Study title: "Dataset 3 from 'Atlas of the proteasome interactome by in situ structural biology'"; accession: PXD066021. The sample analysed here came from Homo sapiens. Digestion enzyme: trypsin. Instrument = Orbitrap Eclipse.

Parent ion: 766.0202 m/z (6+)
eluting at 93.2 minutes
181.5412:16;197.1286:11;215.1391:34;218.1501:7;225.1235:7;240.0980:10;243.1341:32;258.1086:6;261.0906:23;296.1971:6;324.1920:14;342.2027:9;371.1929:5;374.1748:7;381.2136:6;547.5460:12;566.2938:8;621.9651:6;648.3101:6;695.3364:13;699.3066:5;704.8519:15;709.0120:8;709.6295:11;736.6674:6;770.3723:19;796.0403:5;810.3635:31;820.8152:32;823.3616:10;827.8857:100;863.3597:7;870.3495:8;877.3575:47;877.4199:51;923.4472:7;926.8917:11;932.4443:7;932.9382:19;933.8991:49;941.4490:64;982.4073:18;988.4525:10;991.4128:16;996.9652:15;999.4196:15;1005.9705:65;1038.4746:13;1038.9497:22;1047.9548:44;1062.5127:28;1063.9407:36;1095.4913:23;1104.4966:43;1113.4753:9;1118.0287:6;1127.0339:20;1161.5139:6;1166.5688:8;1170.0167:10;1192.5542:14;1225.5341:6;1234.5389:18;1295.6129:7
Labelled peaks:
mz,ion
827.8857,y14²⁺
1005.9705,y17²⁺
941.4490,y16²⁺
877.4199,y15²⁺
933.8991,b16²⁺
1047.9548,b18²⁺
1104.4966,b19²⁺
215.1391,a2
243.1341,b2
810.3635,y7
1062.5127,y18²⁺
261.0906,int(ME)
1095.4913,b19-H2O²⁺
1038.9497,b18-H2O²⁺
1127.0339,y19²⁺
770.3723,y13²⁺
932.9382,y16-NH3²⁺
982.4073,b17-H2O²⁺
1234.5389,b21²⁺
991.4128,b17²⁺
996.9652,y17-H2O²⁺
704.8519,y12²⁺
324.1920,b3-H2O
1192.5542,y20²⁺
695.3364,y6
1038.4746,y9
197.1286,int(VP)
1170.0167,b20²⁺
823.3616,b21³⁺
240.0980,int(EQ-H2O)
342.2027,b3
1166.5688,y10
566.2938,y5
1295.6129,y11
932.4443,y16-H2O²⁺
225.1235,b2-H2O
374.1748,int(LME)
923.4472,y8
218.1501,y2
648.3101,y11²⁺
736.6674,b19³⁺
1118.0287,y19-H2O²⁺
1225.5341,b21-H2O²⁺
381.2136,y3
1161.5139,b20-NH3²⁺
258.1086,int(EQ)
371.1929,int(IEQ)
Likeliest peptide: EIVPYNMAHNAEHEAC(+57.02)DLLMEIEQVDMLEKDIDENAYAK (confidence 99%)
Formula: C196H304N50O69S4
Matched intensity: 80%
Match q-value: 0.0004
Observed mass: 4590.078 Da
Order not shown by the fragments: E1-I2, P4-C16, N35-A36, A38-K39